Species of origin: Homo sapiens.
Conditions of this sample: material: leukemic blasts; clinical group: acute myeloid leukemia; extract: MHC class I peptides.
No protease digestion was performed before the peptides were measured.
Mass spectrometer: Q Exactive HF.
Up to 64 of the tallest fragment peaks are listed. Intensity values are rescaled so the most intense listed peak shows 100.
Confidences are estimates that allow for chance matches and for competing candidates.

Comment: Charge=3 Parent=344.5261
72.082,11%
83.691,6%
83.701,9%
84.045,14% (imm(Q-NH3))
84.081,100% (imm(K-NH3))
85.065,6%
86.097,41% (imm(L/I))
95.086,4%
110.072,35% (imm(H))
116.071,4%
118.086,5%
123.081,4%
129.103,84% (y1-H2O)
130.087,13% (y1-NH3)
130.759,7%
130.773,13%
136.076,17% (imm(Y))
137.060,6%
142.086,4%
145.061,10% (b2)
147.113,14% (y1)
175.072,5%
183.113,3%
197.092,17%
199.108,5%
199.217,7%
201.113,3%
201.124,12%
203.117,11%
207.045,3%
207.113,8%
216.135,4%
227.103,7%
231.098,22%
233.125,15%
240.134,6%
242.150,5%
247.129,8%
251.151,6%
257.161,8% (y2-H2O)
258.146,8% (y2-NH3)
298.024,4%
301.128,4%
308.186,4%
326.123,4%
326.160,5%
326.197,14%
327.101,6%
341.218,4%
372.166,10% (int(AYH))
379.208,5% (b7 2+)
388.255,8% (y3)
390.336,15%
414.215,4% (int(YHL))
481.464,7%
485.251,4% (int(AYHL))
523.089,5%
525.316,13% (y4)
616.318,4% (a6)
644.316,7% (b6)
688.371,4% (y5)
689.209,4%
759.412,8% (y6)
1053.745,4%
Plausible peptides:
1. GSKAYHLQK (0.99)
Formula: C46H74N14O13
Precursor error: +0.5 ppm
Matched intensity: 57%
Organism: Homo sapiens
Stretches of unproven order: G1-S2